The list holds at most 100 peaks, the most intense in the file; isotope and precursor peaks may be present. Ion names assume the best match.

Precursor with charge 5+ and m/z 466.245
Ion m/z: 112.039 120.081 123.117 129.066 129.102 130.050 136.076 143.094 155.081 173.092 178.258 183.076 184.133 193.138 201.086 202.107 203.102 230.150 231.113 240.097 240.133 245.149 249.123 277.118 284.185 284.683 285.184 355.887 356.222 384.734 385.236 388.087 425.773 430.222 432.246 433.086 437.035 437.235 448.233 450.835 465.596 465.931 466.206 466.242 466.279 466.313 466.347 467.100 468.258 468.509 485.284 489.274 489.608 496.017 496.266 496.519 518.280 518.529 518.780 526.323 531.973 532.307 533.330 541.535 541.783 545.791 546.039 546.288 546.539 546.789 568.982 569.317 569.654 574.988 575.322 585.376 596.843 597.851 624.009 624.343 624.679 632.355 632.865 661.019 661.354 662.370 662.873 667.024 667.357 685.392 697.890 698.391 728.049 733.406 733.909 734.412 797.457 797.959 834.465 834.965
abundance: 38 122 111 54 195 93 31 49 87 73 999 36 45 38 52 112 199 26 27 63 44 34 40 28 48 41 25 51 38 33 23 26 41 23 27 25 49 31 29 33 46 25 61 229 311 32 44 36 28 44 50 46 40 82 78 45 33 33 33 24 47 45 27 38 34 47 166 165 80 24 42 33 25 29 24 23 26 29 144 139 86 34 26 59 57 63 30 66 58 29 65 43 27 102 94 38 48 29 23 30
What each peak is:
120.081: immonium F
130.050: b1
203.102: y2
240.097: b2-H2O
355.887: y9^3
356.222: y9^3+i
432.246: y4
466.242: p^5
489.274: y13^3
489.608: y13^3+i
531.973: y14^3
532.307: y14^3+i
533.330: y9^2
574.988: y15^3
575.322: y15^3+i
597.851: y10^2
624.009: y16^3
624.343: y16^3+i
624.679: y16^3+2i
662.370: y11^2
662.873: y11^2+i
667.024: y17^3
667.357: y17^3+i
697.890: y12^2
698.391: y12^2+i
733.406: y13^2
733.909: y13^2+i
734.412: y13^2+2i
797.457: y14^2
797.959: y14^2+i
Shortlist: {"(ac)-SQAEFEKAAEEVRHLKTKPS": 0.99}
Formula: C101H163N29O34 | Calculated monoisotopic mass: 2326.1917 Da | Matched intensity: 32% | Cleavages seen: 12 of 19 | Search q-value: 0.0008 | Species: Homo sapiens | Measured neutral mass: 2326.189 Da | Residues whose order the peaks leave open: Q2-A3, V12-K16, T17-K18, P19-S20

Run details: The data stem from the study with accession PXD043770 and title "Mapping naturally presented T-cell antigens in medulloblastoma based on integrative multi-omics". The sample material stems from Homo sapiens. Experimental condition: material: brain tumor tissue; clinical group: medulloblastoma; extract: HLA class II immunoprecipitation (Tü39 and L243). Undigested sample; no protease applied. The measurements used Orbitrap Fusion Lumos as the mass spectrometer and HCD for fragmentation.